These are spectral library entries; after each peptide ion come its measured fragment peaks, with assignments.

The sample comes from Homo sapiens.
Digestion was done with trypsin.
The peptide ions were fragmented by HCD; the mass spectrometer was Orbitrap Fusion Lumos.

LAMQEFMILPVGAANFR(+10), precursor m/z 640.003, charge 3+
(120.08 | 5) imm(F)
(157.13 | 3) a2
(169.13 | 18) internal-PV-CO
(172.06 | 2)
(185.13 | 9) b2
(197.13 | 7) internal-PV
(235.11 | 16)
(241.08 | 2)
(254.15 | 3) internal-PVG
(258.11 | 4) internal-QE
(263.10 | 4)
(299.17 | 5) internal-VGAA
(334.15 | 3)
(405.18 | 3) internal-QEF
(408.16 | 3) internal-EFM
(421.18 | 2)
(421.23 | 22) y8++
(428.21 | 5)
(446.24 | 3) y3
(460.19 | 2) internal-AMQE
(478.27 | 2)
(517.28 | 6) y4
(521.25 | 2) internal-EFMI
(536.22 | 3) internal-MQEF
(557.26 | 11)
(560.28 | 2)
(573.28 | 3) b5
(574.27 | 3)
(588.31 | 7) y5
(592.28 | 2)
(607.25 | 3)
(632.28 | 2)
(635.33 | 2)
(644.34 | 2)
(645.34 | 60) y6
(649.30 | 2)
(667.30 | 3)
(668.29 | 8)
(675.32 | 3)
(685.32 | 16)
(703.31 | 4) b6-NH3
(720.34 | 10) b6
(737.29 | 2)
(738.30 | 4)
(744.41 | 22) y7
(759.30 | 2)
(759.80 | 3)
(763.37 | 2)
(780.33 | 4)
(798.40 | 10)
(809.84 | 3)
(815.32 | 2)
(823.43 | 5)
(823.82 | 5)
(833.43 | 3)
(834.36 | 3) b7-NH3
(840.46 | 2)
(841.46 | 100) y8
(851.38 | 17) b7
(880.38 | 2)
(954.54 | 6) y9
(964.47 | 11) b8
(1005.60 | 2)
(1077.55 | 2) b9
Match confidence: confident

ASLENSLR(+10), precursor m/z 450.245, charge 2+
(110.07 | 6)
(113.07 | 3)
(120.08 | 4)
(129.10 | 3)
(131.08 | 12) a2
(136.08 | 2)
(137.10 | 3)
(137.12 | 4)
(155.13 | 6)
(159.08 | 13) b2
(173.13 | 22) internal-SL-CO
(175.12 | 2)
(181.11 | 3)
(183.11 | 4) internal-SL-H2O
(185.13 | 14) y1
(201.12 | 9) internal-SL
(209.10 | 8)
(212.10 | 3)
(215.14 | 10) internal-LE-CO
(229.12 | 2)
(233.16 | 2)
(243.13 | 8) internal-LE
(254.15 | 11) b3-H2O
(254.20 | 2)
(280.19 | 2)
(298.21 | 4) y2
(304.18 | 5)
(322.19 | 10)
(325.19 | 4)
(367.22 | 2)
(371.21 | 4) y6++
(385.24 | 11) y3
(422.31 | 4)
(424.26 | 2)
(471.26 | 2)
(481.27 | 3)
(482.26 | 4) y4-NH3
(498.29 | 3)
(499.29 | 59) y4
(510.26 | 2)
(533.28 | 14)
(578.38 | 6)
(593.29 | 2)
(601.32 | 2)
(603.31 | 2)
(604.32 | 4)
(610.32 | 16) y5-H2O
(611.31 | 7) y5-NH3
(618.37 | 3)
(627.33 | 6)
(628.33 | 100) y5
(639.31 | 4)
(646.37 | 9)
(672.36 | 6)
(691.46 | 3)
(723.40 | 2) y6-H2O
(740.41 | 3)
(741.41 | 53) y6
(762.50 | 4)
(767.38 | 2)
(787.38 | 5)
(810.43 | 5) y7-H2O
(828.45 | 19) y7
(838.43 | 5)
Match confidence: confident